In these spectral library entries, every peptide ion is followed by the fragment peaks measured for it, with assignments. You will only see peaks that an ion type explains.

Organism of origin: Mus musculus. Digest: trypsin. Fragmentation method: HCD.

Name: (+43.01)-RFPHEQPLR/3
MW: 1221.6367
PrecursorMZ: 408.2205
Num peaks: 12
110.072 999 immonium H
120.081 127 immonium F
175.119 566 y1
200.115 158 b1
291.151 372 b4 2+
347.183 166 b2
385.256 547 y3
444.237 228 b3
495.302 130 y4-H2O
513.314 215 y4
581.297 205 b4
642.355 176 y5
Posterior probability: 0.85